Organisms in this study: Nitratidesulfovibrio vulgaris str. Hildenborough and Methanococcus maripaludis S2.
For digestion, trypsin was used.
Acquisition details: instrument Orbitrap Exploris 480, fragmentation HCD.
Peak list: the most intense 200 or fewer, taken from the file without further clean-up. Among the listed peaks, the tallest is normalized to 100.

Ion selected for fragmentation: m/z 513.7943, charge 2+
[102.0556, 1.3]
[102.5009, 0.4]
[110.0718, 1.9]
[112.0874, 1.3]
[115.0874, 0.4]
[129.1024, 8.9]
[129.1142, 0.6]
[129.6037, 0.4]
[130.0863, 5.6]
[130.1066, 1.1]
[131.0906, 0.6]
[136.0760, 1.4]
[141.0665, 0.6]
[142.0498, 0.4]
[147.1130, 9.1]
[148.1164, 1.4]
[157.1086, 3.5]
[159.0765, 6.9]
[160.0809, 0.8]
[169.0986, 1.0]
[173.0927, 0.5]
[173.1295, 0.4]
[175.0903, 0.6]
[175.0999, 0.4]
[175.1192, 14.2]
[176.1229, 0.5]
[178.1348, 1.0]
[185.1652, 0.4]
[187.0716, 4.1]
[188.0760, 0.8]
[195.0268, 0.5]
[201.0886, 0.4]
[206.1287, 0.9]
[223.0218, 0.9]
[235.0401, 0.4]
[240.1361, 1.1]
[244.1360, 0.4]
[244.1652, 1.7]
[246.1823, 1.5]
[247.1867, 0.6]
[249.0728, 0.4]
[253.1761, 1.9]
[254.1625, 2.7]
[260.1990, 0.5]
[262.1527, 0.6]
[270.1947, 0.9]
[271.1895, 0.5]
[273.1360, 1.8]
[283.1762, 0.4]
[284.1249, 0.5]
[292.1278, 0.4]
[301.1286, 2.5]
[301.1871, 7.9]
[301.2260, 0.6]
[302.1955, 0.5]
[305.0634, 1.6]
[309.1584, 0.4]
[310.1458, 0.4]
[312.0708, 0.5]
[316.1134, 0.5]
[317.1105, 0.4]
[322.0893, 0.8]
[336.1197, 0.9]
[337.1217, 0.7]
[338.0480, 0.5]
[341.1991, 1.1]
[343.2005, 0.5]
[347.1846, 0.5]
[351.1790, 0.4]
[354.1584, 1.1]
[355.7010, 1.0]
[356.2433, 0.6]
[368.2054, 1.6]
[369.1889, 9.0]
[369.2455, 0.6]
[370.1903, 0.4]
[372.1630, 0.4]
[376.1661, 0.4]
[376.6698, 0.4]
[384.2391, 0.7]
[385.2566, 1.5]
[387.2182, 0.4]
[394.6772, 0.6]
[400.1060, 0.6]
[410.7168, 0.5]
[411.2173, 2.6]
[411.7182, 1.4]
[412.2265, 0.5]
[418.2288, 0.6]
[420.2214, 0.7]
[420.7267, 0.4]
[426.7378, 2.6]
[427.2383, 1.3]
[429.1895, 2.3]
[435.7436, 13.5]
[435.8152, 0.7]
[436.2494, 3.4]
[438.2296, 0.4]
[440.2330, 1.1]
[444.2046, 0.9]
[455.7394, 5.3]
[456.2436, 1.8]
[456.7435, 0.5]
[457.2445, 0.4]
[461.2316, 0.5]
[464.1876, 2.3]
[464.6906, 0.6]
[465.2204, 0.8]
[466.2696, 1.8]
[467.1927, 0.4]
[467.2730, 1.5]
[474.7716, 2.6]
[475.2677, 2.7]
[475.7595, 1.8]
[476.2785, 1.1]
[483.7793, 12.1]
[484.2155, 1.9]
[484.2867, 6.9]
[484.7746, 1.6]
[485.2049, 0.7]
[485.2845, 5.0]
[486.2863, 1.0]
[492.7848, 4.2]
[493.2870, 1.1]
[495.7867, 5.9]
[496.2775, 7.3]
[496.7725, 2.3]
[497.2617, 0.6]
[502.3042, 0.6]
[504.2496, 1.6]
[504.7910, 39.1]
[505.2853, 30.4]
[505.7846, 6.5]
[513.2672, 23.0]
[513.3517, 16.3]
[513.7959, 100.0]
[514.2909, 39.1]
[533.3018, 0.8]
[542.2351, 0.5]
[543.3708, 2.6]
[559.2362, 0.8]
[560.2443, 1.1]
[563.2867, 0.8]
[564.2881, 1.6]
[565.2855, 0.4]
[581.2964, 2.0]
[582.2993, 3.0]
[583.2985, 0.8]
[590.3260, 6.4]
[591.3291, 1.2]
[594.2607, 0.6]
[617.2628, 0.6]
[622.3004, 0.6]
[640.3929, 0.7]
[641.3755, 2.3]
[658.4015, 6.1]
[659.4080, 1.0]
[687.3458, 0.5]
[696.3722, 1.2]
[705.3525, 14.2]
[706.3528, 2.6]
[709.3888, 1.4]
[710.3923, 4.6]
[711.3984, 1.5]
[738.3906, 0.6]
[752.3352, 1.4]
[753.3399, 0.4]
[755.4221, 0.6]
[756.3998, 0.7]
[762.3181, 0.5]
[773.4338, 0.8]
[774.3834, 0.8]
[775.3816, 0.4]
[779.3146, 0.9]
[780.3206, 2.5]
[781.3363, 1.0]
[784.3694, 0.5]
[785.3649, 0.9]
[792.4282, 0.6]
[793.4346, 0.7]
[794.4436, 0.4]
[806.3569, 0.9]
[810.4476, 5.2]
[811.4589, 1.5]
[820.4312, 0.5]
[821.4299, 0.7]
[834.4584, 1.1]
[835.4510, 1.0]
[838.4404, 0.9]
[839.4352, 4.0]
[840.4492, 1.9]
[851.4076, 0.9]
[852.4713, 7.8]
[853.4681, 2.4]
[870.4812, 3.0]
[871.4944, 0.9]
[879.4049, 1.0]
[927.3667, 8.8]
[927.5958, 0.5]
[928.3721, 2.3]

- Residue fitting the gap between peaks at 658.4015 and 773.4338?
  The gap is 115.0323, which matches aspartate (D), residue mass 115.0269.

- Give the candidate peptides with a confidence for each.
  RPDDIVRR
Conf.: 0.99

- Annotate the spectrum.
  513.7959 prec²⁺, 504.7910 prec-H2O²⁺, 505.2853 prec-NH3²⁺, 175.1192 y1, 435.7436 y7²⁺, 369.1889 b3, 852.4713 b7, 484.2867 internal-DIVR, 505.7846 prec-NH3²⁺ 13C, 658.4015 y5, 157.1086 y1-H2O, 436.2494 y7²⁺ 13C, 870.4812 y7, 254.1625 b2, 543.3708 y4, 426.7378 b7²⁺, 853.4681 b7 13C, 641.3755 y5-NH3, 484.2155 b4, 112.0874 R-NH3 immonium, 427.2383 b7²⁺ 13C, 696.3722 b6, 834.4584 b7-H2O, 835.4510 b7-NH3, 659.4080 y5 13C, 773.4338 y6, 640.3929 y5-H2O, 756.3998 y6-NH3, 418.2288 b7-NH3²⁺, 129.1142 a1, 755.4221 y6-H2O, 176.1229 y1 13C, 370.1903 b3 13C, 351.1790 b3-H2O, 467.1927 b4-NH3, 387.2182 y6²⁺
Probably mixed in: DAEKDGYVK/2 at m/z 512.75, with 147.1130 y1, 187.0716 b2, 246.1823 y2, 316.1134 b3, 466.2696 y4, 559.2362 b5, 581.2964 y5, 709.3888 y6